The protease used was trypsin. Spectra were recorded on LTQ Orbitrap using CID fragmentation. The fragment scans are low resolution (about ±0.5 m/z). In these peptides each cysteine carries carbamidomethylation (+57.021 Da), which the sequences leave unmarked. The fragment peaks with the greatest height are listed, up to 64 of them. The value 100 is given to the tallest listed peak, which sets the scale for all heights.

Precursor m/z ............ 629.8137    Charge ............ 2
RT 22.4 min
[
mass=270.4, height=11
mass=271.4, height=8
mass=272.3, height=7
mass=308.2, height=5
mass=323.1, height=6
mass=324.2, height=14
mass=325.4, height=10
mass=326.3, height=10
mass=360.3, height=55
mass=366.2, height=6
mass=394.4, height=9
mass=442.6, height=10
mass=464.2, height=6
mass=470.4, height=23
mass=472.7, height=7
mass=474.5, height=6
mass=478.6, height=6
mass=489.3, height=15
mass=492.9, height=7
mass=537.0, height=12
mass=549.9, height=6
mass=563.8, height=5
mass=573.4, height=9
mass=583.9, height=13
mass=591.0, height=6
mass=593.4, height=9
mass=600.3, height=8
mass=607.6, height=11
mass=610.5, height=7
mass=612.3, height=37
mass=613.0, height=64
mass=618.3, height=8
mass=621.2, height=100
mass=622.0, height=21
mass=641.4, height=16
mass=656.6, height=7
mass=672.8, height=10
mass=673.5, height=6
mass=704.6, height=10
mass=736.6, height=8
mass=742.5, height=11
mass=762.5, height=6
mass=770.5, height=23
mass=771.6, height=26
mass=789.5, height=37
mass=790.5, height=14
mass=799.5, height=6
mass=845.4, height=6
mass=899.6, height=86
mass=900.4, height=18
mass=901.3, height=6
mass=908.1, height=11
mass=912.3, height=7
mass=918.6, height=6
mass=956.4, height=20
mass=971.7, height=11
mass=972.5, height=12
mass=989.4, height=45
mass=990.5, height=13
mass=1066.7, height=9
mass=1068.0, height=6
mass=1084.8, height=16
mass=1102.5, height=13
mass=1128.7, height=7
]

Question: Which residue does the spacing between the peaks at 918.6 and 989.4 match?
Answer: The observed gap, 70.8, agrees with the residue mass of alanine (A), 71.0.

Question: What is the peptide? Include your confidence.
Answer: IRAEGNEEGQR
Est. probability: 0.99

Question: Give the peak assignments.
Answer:
| m/z | ion |
|---|---|
| 270.4 | b2 |
| 324.2 | b3-NH3 |
| 360.3 | y3 |
| 470.4 | b4 |
| 489.3 | y4 |
| 573.4 | y10(2+) |
| 600.3 | y5-H2O |
| 618.3 | y5 |
| 621.2 | parent-H2O(2+) |
| 641.4 | b6 |
| 742.5 | a7 |
| 770.5 | b7 |
| 789.5 | y7 |
| 790.5 | y7 M+1 |
| 899.6 | b8 |
| 900.4 | b8 M+1 |
| 918.6 | y8 |
| 956.4 | b9 |
| 972.5 | y9-NH3 |
| 989.4 | y9 |
| 990.5 | y9 M+1 |
| 1066.7 | b10-H2O |
| 1084.8 | b10 |
| 1128.7 | y10-NH3 |

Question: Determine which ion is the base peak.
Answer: Identity of m/z 621.2: parent-H2O(2+) - the whole peptide after loss of water.

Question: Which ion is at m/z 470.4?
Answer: Ion b4 is the peak at m/z 470.4: the first 4 residues (IRAE), charge 1+.

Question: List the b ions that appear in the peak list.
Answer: b2, b4, b6, b7, b8, b9 and b10.